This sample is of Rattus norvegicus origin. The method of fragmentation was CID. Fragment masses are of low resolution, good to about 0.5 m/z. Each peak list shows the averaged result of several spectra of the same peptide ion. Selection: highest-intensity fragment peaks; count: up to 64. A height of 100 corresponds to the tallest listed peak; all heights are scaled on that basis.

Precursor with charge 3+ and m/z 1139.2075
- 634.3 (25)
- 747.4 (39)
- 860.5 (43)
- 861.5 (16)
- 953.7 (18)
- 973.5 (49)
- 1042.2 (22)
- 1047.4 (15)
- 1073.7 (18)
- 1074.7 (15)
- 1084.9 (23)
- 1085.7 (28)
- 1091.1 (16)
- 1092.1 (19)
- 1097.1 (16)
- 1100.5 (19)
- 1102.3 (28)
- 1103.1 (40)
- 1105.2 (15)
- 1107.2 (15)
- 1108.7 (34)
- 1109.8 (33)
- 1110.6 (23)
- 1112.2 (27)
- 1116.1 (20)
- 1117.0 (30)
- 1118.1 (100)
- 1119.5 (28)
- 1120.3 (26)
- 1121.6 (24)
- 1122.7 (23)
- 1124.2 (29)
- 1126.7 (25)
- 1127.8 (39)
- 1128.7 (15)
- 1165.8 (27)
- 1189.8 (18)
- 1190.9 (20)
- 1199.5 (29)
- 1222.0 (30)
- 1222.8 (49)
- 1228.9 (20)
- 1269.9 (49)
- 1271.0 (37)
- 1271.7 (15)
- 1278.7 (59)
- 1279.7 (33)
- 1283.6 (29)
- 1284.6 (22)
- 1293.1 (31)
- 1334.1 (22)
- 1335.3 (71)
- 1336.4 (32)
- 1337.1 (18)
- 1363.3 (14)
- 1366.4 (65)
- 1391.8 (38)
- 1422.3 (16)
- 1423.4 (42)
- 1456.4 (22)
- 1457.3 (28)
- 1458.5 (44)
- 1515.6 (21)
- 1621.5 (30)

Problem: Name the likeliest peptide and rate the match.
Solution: GSLQDALM[Oxidation]QC[Carbamidomethyl]QDFHEMTHALLLLLENTDR
Estimated probability: 98%
Could also be: -

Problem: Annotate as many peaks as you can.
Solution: y5 = 634.3, y6 = 747.4, y7 = 860.5, y7 13C = 861.5, y16++ = 953.7, y8 = 973.5, b18++ = 1073.7, y18++ = 1084.9, b20++ = 1165.8, y10 = 1199.5, b21++ = 1222.0, y20++ = 1228.9, b22++ = 1278.7, y21++ = 1293.1, b23++ = 1335.3, y22++ = 1366.4, b24++ = 1391.8, b25++ = 1456.4, y24++ = 1458.5, y25++ = 1515.6, b28++ = 1621.5

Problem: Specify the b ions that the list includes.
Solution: b18, b20, b21, b22, b23, b24, b25 and b28.